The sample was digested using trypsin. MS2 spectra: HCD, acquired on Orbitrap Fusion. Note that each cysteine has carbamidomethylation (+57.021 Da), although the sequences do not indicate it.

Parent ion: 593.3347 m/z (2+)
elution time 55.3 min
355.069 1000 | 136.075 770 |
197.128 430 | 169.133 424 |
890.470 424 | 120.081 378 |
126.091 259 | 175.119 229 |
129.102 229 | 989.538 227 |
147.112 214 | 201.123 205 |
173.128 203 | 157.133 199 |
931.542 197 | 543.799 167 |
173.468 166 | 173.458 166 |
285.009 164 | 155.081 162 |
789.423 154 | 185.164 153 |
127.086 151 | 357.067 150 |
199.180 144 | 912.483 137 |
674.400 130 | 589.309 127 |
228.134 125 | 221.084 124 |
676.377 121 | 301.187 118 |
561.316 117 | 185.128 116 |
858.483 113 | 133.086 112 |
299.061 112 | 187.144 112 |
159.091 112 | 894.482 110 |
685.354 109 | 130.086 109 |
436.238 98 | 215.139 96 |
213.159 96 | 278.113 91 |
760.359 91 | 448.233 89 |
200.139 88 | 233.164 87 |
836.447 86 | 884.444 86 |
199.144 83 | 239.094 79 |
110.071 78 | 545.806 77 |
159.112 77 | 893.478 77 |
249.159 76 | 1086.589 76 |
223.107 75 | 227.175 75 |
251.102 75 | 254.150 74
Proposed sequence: VPVTSLIWDR, probability 0.99
Molecular formula: C55H88N14O15 | Intensity explained: 22%
Ion assignments: 175.119 y1, 589.309 y4, 789.423 y6, 890.470 y7, 989.538 y8, 1086.589 y9, 543.799 y9²⁺, 197.128 b2, 169.133 a2, 159.091 immonium W